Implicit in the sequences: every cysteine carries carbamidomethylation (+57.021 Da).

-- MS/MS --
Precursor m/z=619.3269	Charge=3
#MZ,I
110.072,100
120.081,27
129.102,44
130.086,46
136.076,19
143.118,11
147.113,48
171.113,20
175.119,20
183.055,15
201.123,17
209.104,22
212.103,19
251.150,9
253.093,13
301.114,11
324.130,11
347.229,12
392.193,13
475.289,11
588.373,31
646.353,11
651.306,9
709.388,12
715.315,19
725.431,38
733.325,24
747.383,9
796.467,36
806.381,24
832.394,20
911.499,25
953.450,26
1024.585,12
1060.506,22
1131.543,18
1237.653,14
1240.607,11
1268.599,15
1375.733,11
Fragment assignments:
- 147.113: y1
- 347.229: y3
- 475.289: y4
- 588.373: y5
- 725.431: y6
- 796.467: y7
- 911.499: y8
- 1024.585: y9
- 1375.733: y12
- 733.325: b7
- 832.394: b8
- 1060.506: b10
- 1131.543: b11
- 1268.599: b12
- 129.102: y1-H2O
- 130.086: y1-NH3
- 392.193: b4-H2O
- 715.315: b7-H2O
- 171.113: a2
- 1240.607: a12
- 201.123: internal SI
- 209.104: internal AH
- 212.103: internal PN
- 251.150: internal HL
- 253.093: internal HD
- 324.130: internal AHD
- 110.072: immonium H
Hits:
* (fo)-LGPNAHDVIDAHLQSIK	50%
Precursor neutral mass: 1854.959 Da

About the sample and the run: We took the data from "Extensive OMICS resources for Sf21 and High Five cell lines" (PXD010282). The study covers Spodoptera frugiperda and Trichoplusia ni. Sample conditions: strain: Sf21; material: cells; extract: tryptic peptides, high pH reversed-phase prefractionated; method: MaxQuant Andromeda peak list, HCD FTMS. Digested with trypsin. Fragment m/z values are singly charged equivalents where a charge could be assigned, and as recorded otherwise.